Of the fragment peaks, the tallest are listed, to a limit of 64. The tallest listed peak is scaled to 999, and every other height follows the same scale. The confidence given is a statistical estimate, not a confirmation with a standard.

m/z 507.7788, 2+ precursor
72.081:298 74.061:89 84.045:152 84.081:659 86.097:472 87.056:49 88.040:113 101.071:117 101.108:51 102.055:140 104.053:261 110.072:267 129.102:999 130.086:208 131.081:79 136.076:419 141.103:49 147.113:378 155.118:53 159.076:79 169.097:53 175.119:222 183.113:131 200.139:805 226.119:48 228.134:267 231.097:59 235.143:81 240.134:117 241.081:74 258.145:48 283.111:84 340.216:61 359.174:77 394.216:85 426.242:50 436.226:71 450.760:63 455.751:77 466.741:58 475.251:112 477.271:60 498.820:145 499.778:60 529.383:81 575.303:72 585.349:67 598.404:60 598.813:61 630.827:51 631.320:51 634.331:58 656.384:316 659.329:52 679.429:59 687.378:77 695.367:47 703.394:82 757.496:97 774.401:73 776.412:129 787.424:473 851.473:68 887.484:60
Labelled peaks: 147.113 [y1 +K] | 585.349 [y5] | 656.384 [y6 +A] | 787.424 [y7 +M] | 394.216 [y7^2] | 450.760 [y8^2 +L] | 228.134 [b2 +NL] | 359.174 [b3 +M] | 129.102 [y1-H2O] | 130.086 [y1-NH3] | 87.056 [a1] | 200.139 [a2] | 84.081 [Imm-K-NH3] | 86.097 [Imm-L/I] | 101.108 [Imm-K] | 104.053 [Imm-M]
Peptide call: NLMANRPAK, probability 0.99
Modified residues: none | Molecular formula: C42H75N15O12S | Backbone bonds with an ion: 5 of 8 | Observed mass: 1013.543 Da | Stretches of unproven order: N5-A8

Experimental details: The study's record names Homo sapiens and Mus musculus. The protein sample was treated with trypsin for digestion. Spectrometer: Q Exactive.